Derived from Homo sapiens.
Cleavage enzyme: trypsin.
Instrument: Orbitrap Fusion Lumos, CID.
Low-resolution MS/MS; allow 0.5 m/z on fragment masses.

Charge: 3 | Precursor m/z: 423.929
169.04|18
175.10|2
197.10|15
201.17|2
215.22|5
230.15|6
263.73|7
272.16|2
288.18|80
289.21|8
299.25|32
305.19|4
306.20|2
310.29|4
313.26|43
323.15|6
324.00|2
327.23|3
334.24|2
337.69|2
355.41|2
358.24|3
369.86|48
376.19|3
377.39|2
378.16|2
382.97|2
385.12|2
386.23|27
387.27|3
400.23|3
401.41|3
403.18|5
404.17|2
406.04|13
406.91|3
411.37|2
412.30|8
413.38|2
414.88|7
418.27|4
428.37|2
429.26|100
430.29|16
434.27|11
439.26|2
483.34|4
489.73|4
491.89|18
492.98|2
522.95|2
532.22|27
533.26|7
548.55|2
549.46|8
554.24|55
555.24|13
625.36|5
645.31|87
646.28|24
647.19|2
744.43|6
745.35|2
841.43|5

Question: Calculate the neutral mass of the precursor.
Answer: Applying (m/z − 1.00728) × 3 yields 1268.765 Da.

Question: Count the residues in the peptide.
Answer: It has 9 residues.

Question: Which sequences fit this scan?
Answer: {"AK[TMT6plex]PVLEDLR": "98%"}

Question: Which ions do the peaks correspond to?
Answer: 175.10 y1, 288.18 y2, 313.26 b4++, 323.15 y5++, 369.86 b5++, 386.23 y3-NH3, 387.27 y3-NH3 isotope, 403.18 y3, 404.17 y3 isotope, 412.30 b2-NH3 or y7-H2O++, 429.26 b2, 430.29 b2 isotope, 434.27 b6++, 491.89 b7++, 532.22 y4, 533.26 y4 isotope, 625.36 b4, 645.31 y5, 646.28 y5 isotope, 744.43 y6, 745.35 y6 isotope, 841.43 y7

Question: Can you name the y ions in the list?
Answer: y1, y2, y3, y4, y5, y6 and y7.

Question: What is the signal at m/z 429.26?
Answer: You are looking at b2 at m/z 429.26, which corresponds to the first 2 residues (AK), charge 1+.

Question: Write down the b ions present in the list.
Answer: b2, b4, b5, b6 and b7.

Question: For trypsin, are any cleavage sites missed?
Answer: None present.